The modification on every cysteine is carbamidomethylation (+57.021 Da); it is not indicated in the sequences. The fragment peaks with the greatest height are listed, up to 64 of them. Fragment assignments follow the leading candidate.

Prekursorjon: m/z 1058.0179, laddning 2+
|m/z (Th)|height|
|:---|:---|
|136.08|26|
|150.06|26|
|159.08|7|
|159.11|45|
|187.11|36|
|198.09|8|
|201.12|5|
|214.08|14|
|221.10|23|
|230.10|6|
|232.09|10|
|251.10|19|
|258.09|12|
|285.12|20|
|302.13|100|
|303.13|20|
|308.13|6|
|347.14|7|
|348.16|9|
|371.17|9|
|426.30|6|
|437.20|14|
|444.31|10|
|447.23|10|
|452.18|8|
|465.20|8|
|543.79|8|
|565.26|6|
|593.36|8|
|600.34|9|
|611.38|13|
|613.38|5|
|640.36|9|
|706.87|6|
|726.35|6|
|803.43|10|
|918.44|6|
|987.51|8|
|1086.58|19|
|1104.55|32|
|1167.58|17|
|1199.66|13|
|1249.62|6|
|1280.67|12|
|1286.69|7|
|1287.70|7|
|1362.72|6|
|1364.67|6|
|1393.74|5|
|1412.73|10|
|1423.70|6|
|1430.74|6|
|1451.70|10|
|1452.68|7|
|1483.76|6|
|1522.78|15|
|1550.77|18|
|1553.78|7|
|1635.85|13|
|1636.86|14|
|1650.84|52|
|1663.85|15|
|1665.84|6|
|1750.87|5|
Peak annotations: 150.06 is y1 +M, 221.10 is y2 +A, 308.13 is y3 +S, 452.18 is y5 +SG, 565.26 is y6 +L, 1167.58 is y11, 1280.67 is y12 +L, 1393.74 is y13 +L, 1553.78 is y14 +C, 1650.84 is y15 +P, 187.11 is b2 +SV, 302.13 is b3 +D, 465.20 is b4 +Y, 1104.55 is b9, 1451.70 is b12 +PSY, 726.35 is b12^2, 1550.77 is b13 +V, 1663.85 is b14 +L, 1750.87 is b15 +S, 347.14 is y4-18, 159.11 is a2, 437.20 is a4, 1423.70 is a12, 1522.78 is a13, 1635.85 is a14, 159.08 is int SA, 201.12 is int LS, 214.08 is int SGS-18, 230.10 is int PC-28, 232.09 is int SGS, 251.10 is int SY, 258.09 is int PC, 348.16 is int PSY, 371.17 is int PCL, 640.36 is int PCLLR, 136.08 is Y immonium, 1636.86 is a14 iso1
Proposed peptide: SVDYPCLLRPSYVLSGSAM
Probability correct: 0.99
Runners-up: none in contention
Elemental formula: C93H147N23O29S2; Theoretical neutral mass: 2114.0176 Da; Mass error: +1.7 ppm; Cleavages seen: 15 of 18; Protein match: Carbamoyl-phosphate synthase [ammonia], mitochondrial (CPS1, P31327); Position in protein: 1121-1139; Neutral mass: 2114.021 Da

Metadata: Sample source (organism): Homo sapiens. The sample: material: liver tissue; method: LC-MS/MS, Q Exactive HF. Fragmentation was carried out by HCD.